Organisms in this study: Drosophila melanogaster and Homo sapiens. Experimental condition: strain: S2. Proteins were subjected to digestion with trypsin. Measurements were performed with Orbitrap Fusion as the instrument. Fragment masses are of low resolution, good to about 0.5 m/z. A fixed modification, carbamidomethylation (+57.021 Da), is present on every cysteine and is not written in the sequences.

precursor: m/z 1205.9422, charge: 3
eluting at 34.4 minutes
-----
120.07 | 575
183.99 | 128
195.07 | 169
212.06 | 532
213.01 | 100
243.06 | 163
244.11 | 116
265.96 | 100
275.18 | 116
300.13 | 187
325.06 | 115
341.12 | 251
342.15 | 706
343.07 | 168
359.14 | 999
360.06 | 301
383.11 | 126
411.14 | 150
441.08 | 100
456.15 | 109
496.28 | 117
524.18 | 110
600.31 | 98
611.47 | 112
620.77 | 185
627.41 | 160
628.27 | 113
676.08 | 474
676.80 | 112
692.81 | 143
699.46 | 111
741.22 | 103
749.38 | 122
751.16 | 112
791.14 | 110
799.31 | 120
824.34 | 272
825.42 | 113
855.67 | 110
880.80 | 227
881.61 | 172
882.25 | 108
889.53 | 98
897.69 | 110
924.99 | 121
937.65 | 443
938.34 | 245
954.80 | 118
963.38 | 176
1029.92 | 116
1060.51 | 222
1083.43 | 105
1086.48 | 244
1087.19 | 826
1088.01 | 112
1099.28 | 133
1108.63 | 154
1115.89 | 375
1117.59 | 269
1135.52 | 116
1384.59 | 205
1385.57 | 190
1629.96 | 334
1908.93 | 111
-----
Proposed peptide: NPFPPQYAAISEQHQPAELIPGFSTIEYTITR (90%)
Theoretical neutral mass: 3614.8045 Da; Mass error: +0.1 ppm; Matched intensity: 45%; Backbone bonds with an ion: 11 of 31; Protein match: Protein transport protein SEC23 (Sec23, A0A0B4K5Z8); Protein's organism: Drosophila melanogaster; Measured neutral mass: 3614.805 Da
Fragment matches: {"1083.43": "y9", "1384.59": "y12", "692.81": "y12²⁺", "749.38": "y13²⁺", "954.80": "y17²⁺", "1087.19": "y19²⁺", "924.99": "y25³⁺", "212.06": "b2", "359.14": "b3", "456.15": "b4", "1099.28": "b10", "791.14": "b14²⁺", "1060.51": "b19²⁺", "342.15": "b3-NH3", "183.99": "a2", "195.07": "b2-NH3 or y3²⁺", "341.12": "b3-H2O or b6²⁺", "120.07": "imm(F)", "360.06": "b3 M+1", "1385.57": "y12 M+1"}